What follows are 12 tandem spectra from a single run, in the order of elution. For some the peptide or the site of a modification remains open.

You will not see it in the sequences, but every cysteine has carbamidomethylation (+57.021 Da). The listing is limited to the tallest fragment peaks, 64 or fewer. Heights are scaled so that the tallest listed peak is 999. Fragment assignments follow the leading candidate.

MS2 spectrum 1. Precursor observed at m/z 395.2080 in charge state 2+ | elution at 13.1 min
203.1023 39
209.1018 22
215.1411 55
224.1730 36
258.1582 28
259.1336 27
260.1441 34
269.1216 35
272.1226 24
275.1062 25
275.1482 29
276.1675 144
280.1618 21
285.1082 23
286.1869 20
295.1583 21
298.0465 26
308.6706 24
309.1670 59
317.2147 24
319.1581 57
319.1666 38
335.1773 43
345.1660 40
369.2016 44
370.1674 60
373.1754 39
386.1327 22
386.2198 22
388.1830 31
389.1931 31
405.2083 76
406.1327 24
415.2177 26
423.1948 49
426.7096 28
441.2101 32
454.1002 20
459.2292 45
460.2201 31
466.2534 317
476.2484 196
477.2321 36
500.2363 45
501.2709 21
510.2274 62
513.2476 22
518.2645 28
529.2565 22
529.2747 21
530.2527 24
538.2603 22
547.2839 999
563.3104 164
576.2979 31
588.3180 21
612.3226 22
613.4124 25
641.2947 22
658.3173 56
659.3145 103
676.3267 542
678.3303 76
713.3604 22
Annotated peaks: 547.2839 = y5, 676.3267 = y6, 476.2484 = y4, 276.1675 = y2, 405.2083 = y3, 658.3173 = y6-18, 215.1411 = a2, 388.1830 = y3-17, 258.1582 = y2-18, 272.1226 = int EAA, 530.2527 = y5-17, 529.2747 = y5-18
Rank 1: LEAAETR
Match probability: 0.95
Formula: C32H56N10O13
Protein: Localization factor PodJL (podJ, B8GXA0)

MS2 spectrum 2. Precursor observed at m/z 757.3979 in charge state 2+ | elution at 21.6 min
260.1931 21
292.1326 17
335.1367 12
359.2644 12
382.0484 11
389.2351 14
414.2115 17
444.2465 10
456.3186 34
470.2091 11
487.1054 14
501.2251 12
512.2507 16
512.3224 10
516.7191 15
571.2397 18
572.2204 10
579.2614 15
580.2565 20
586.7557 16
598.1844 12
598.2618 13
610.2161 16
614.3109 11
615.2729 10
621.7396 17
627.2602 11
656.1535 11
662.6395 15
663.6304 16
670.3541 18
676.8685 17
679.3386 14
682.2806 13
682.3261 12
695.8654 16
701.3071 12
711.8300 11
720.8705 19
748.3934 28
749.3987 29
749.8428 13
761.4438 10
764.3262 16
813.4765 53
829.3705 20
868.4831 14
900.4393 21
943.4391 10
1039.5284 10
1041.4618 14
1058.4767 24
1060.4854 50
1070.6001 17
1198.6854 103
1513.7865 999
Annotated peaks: 1513.7865 = precursor, 1198.6854 = y13, 813.4765 = y9, 456.3186 = y4, 748.3934 = precursor-18(2+), 1058.4767 = b12, 260.1931 = y2, 829.3705 = b9, 1070.6001 = y12, 1041.4618 = b12-17, 701.3071 = b7, 359.2644 = y3, 501.2251 = b5, 470.2091 = b11-18(2+)
Rank 1: DAEKGAEGAAGTPVIK
Match probability: 0.50
Could also be: EGEKGAEGAAGTPVIK, 0.40

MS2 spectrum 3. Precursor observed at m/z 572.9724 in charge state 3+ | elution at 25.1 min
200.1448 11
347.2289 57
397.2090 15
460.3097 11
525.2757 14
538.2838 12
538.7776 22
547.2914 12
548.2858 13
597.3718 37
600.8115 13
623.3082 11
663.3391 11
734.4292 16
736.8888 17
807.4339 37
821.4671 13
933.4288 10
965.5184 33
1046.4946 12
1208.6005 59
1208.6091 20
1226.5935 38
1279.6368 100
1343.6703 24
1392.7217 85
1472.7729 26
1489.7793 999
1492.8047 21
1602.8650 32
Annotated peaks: none made
Rank 1: none found

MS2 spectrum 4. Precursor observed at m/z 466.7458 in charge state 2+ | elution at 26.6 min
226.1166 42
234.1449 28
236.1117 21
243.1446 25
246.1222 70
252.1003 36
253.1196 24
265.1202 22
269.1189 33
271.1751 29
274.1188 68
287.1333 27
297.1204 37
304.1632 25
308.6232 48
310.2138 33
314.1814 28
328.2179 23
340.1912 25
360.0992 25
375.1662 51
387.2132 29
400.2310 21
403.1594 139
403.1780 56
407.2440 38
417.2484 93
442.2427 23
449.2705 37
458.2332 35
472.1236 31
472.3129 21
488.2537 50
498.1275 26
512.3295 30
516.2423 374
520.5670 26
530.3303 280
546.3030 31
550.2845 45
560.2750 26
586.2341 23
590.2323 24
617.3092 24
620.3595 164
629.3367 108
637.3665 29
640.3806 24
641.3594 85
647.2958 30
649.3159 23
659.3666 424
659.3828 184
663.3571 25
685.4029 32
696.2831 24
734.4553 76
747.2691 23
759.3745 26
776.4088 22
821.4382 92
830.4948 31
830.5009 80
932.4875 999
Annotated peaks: none made
Rank 1: no peptide assigned

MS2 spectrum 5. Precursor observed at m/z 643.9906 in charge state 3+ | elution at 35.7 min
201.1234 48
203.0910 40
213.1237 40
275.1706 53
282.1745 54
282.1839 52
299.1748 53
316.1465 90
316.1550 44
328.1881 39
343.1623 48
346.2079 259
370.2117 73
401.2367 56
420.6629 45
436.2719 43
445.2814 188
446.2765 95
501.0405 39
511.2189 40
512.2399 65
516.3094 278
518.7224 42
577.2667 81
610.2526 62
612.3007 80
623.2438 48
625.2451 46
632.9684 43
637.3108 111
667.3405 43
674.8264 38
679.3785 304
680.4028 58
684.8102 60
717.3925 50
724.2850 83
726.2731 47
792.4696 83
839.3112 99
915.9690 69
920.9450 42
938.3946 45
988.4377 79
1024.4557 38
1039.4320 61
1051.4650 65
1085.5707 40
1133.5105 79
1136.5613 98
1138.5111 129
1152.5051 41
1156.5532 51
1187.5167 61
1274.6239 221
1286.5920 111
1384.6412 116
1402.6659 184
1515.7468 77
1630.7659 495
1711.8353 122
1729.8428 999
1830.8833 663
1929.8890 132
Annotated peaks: none made
Rank 1: no confident match

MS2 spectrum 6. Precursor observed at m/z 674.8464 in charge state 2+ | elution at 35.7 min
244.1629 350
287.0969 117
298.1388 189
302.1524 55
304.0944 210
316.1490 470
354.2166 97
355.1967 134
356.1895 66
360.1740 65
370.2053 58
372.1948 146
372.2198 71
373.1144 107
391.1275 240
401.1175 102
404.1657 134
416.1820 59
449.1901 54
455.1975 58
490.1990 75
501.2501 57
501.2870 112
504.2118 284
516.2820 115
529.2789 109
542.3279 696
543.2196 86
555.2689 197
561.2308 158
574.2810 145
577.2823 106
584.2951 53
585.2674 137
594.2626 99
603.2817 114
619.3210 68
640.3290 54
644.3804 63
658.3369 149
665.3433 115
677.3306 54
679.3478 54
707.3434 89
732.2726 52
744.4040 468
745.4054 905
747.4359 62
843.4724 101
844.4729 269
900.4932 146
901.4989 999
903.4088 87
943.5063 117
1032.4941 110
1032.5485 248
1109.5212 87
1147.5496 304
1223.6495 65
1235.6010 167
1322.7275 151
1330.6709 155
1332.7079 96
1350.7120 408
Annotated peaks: none made
Rank 1: none found
Seems to contain ions of: LSDMGVAMGLQPK (2+, m/z 673.84): 316.1490 = b3, 504.2118 = b5, 542.3279 = y5, 603.2817 = b6, 744.4040 = y7, 843.4724 = y8, 900.4932 = y9

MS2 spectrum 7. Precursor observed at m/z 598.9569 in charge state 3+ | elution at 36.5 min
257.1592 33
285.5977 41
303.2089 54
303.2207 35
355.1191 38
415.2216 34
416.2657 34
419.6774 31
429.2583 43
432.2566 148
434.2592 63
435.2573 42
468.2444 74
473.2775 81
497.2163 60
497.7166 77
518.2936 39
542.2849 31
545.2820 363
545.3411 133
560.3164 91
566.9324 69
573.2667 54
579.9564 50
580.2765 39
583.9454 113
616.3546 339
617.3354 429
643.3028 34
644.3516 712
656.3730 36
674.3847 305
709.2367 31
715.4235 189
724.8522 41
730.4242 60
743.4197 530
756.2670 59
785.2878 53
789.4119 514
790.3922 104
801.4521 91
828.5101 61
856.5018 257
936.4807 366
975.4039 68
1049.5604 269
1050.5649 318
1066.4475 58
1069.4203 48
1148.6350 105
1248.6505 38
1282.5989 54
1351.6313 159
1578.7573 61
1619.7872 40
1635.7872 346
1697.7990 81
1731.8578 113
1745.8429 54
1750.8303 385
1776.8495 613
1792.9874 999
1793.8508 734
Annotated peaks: none made
Rank 1: no confident match

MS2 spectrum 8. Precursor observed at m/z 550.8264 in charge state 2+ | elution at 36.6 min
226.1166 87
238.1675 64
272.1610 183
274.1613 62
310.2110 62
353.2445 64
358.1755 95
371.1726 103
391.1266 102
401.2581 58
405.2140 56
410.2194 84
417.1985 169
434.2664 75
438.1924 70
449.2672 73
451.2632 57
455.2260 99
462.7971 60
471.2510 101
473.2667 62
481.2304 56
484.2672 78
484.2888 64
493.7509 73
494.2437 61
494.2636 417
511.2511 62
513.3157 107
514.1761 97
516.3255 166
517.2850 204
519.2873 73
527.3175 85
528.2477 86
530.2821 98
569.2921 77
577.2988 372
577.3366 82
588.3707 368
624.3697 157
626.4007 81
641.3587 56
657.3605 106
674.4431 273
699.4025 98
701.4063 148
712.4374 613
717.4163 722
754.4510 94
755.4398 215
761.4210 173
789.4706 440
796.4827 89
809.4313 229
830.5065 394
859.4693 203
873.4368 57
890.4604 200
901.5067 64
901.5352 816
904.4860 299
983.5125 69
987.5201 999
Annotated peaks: none made
Rank 1: unidentified

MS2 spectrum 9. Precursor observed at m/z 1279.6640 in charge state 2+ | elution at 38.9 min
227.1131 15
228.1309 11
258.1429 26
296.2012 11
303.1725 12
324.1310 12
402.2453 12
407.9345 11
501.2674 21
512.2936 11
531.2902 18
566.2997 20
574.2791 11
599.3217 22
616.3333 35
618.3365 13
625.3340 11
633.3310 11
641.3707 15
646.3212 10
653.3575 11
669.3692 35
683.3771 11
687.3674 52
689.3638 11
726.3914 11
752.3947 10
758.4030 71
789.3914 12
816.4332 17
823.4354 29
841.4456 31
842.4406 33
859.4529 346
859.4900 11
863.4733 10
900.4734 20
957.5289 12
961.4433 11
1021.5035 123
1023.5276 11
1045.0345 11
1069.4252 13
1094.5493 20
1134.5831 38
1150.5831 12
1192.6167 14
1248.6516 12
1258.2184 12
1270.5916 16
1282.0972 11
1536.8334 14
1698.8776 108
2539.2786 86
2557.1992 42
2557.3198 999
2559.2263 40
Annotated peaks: none made
Rank 1: not identified
Seems to contain ions of: SAVLTGSAATPPEGAILPETYEVQR (2+, m/z 1279.16): 258.1429 = b3, 402.2453 = y3, 531.2902 = y4, 616.3333 = b7, 687.3674 = b8, 758.4030 = b9, 859.4529 = b10, 1134.5831 = y9, 1536.8334 = b17, 1698.8776 = y15

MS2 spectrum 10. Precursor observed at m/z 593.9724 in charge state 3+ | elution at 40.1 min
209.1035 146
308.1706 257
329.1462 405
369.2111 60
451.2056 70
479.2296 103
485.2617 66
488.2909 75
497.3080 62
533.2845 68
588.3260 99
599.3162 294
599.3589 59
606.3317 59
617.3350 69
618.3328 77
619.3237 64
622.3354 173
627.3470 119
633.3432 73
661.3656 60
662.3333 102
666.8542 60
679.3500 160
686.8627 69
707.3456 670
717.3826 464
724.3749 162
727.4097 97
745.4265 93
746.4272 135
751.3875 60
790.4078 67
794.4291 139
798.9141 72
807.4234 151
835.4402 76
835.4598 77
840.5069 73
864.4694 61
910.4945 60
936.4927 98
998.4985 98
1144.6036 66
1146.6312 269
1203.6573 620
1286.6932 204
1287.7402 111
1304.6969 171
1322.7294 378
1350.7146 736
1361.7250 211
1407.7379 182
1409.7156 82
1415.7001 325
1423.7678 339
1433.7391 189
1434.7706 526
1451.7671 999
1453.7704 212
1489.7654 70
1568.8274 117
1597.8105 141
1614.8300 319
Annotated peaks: none made
Rank 1: unknown

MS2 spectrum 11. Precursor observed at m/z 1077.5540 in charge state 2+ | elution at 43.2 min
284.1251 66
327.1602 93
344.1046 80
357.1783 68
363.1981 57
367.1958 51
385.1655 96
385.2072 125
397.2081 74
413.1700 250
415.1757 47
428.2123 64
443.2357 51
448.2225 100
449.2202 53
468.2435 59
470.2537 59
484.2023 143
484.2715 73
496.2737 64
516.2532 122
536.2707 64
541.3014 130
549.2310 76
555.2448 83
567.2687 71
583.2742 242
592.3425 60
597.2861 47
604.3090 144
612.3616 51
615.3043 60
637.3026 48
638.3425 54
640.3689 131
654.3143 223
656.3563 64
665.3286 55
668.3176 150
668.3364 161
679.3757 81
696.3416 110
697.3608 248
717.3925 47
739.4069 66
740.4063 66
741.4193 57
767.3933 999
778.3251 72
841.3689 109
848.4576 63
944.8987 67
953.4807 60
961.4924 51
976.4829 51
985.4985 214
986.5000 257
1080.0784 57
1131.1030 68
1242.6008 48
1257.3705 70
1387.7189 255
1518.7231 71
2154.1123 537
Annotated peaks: none made
Rank 1: no peptide assigned

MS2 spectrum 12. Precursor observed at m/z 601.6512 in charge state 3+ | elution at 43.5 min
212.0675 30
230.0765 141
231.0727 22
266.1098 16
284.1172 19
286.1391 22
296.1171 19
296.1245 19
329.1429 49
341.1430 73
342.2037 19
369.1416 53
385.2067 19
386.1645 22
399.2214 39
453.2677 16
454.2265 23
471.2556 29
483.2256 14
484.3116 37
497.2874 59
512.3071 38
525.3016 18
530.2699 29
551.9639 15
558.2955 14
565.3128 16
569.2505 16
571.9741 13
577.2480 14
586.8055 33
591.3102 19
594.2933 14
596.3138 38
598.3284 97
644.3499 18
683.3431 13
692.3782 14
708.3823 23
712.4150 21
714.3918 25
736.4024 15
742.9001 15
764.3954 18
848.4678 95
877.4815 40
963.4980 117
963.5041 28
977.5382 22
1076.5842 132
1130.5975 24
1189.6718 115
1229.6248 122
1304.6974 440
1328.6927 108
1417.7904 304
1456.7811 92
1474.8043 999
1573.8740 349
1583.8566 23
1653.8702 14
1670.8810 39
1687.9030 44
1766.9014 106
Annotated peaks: none made
Rank 1: no confident match

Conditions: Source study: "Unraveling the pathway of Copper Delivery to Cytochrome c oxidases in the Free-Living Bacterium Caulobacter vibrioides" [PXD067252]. Organism(s): Caulobacter vibrioides NA1000. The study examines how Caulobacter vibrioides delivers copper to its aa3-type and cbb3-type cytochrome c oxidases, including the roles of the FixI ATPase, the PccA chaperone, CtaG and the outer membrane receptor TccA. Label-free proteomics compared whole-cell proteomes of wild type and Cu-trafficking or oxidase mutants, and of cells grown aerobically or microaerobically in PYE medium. The sample: strain: NA1000; material: whole cells. Digested with trypsin. The measurements were made on timsTOF Pro.